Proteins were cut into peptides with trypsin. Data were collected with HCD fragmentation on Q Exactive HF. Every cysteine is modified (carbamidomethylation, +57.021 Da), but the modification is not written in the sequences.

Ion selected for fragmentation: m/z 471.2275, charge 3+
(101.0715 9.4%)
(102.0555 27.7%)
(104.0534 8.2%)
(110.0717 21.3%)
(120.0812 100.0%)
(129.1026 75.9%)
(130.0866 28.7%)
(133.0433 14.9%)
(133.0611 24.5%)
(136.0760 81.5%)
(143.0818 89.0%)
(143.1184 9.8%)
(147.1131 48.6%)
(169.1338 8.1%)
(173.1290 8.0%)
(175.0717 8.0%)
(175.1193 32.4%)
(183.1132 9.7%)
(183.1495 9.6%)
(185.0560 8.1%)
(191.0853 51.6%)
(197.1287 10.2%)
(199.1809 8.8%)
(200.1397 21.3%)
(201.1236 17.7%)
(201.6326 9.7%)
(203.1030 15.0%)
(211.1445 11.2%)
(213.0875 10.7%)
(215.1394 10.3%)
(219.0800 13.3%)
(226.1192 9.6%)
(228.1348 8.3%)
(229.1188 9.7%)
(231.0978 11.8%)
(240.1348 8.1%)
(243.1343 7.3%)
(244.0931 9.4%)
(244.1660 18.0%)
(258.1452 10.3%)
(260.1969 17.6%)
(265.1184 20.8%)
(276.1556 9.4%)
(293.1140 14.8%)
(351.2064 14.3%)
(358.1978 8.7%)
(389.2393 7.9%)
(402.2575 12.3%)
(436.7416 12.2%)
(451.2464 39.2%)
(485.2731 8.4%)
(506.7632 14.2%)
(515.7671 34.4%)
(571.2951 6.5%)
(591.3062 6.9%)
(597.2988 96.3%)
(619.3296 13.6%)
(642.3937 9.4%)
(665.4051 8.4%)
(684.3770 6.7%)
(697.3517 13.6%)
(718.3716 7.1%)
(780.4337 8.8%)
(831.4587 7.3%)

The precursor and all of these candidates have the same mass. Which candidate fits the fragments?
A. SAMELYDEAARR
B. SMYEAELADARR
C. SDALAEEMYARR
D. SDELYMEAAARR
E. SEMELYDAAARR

Choose B, SMYEAELADARR. Count of matched b and y ions: 3 for A, 8 for B, 3 for C, 3 for D and 3 for E.

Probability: 99%
Annotated peaks: 597.2988 [y10++], 136.0760 [imm(Y)], 191.0853 [a2], 451.2464 [y8++], 515.7671 [y9++], 175.1193 [y1], 102.0555 [imm(E)], 351.2064 [y6++], 506.7632 [y9-H2O++], 219.0800 [b2], 402.2575 [y3], 201.6326 [y3++], 104.0534 [imm(M)], 684.3770 [y6-NH3], 571.2951 [y5-NH3]